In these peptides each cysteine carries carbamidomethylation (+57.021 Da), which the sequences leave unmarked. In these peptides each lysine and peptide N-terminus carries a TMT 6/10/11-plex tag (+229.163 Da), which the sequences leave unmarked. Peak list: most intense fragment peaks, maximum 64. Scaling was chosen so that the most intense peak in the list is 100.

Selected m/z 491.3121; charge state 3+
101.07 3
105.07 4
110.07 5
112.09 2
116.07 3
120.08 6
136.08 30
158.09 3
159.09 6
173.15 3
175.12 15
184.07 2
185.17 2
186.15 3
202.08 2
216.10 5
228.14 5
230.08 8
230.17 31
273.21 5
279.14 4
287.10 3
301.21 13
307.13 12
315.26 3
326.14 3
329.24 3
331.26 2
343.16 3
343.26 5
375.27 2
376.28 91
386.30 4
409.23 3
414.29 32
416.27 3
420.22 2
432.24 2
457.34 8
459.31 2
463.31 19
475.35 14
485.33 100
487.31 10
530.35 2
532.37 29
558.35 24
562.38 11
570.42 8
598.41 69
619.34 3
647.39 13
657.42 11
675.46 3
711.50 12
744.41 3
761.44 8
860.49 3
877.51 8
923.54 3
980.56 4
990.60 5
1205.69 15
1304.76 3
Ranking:
1) ALAILNDGVK [0.99]
Chemical formula: C61[13C]8H120N14[15N]2O18; Source protein: Aspartokinase (lysC, Q0KCA5); Location: 327-336; Organism: Cupriavidus necator; Observed mass: 1470.914 Da
Fragment ions: 202.08 [ND-CO internal], 228.14 [LN internal], 230.08 [ND internal], 230.17 [cleaved tag], 273.21 [a1+], 287.10 [NDG internal], 301.21 [b1+], 343.16 [LND internal], 376.28 [y1+], 386.30 [a2+], 414.29 [b2+], 457.34 [a3+], 475.35 [y2+], 485.33 [b3+], 532.37 [y3+], 570.42 [a4+], 598.41 [b4+], 647.39 [y4+], 711.50 [b5+], 744.41 [y5-NH3+], 761.44 [y5+], 923.54 [b7-NH3+], 980.56 [b8-NH3+]

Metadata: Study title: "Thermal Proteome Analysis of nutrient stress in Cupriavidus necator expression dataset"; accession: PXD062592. In terms of species, the sample is from Cupriavidus necator H16. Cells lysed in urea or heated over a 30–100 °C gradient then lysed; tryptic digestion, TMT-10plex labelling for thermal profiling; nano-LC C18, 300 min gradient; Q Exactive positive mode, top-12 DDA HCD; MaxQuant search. Conditions of this sample: strain: H16; material: cells. Cleaved with trypsin. Which instrument? Q Exactive. Fragment m/z values are singly charged equivalents where a charge could be assigned, and as recorded otherwise.